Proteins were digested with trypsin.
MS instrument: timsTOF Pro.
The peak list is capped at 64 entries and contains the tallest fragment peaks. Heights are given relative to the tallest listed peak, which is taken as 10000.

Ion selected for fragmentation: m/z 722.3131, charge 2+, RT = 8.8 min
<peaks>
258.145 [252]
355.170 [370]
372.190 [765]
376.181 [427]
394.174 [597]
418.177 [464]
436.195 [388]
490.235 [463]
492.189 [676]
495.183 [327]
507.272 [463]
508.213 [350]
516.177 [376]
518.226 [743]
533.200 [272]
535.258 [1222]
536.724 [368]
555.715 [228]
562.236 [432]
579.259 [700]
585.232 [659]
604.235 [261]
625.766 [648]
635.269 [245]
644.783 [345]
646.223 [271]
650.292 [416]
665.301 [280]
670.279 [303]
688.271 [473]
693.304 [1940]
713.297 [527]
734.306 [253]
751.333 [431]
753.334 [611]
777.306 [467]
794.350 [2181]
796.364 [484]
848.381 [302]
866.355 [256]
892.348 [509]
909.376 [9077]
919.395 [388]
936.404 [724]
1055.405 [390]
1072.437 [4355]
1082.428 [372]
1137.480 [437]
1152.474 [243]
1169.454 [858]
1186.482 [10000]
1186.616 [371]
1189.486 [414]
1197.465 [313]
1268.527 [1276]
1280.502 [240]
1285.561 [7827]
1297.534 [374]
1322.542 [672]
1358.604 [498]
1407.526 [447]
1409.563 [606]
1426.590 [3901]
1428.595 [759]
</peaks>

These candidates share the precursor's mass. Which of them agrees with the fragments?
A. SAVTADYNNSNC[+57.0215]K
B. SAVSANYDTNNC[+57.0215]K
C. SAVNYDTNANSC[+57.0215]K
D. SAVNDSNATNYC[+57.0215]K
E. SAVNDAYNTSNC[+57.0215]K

It is C, SAVNYDTNANSC[+57.0215]K. Matches among the b and y ions: 7 for A, 5 for B, 17 for C, 8 for D and 10 for E.

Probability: 0.99
Interpreted peaks: 258.15: b3 | 372.19: b4 | 394.17: y3 | 508.21: y4 | 518.23: b5-NH3 | 535.26: b5 | 536.72: y9++ | 562.24: y5-NH3 | 579.26: y5 | 585.23: y10-NH3++ | 670.28: y12-NH3++ | 693.30: y6 | 713.30: parent-H2O++ | 734.31: b7-NH3 | 751.33: b7 | 777.31: y7-NH3 | 794.35: y7 | 892.35: y8-NH3 | 909.38: y8 | 919.40: b9-NH3 | 936.40: b9 | 1055.41: y9-NH3 | 1072.44: y9 | 1137.48: b11 | 1169.45: y10-NH3 | 1186.48: y10 | 1268.53: y11-NH3 | 1280.50: b12-NH3 | 1285.56: y11 | 1297.53: b12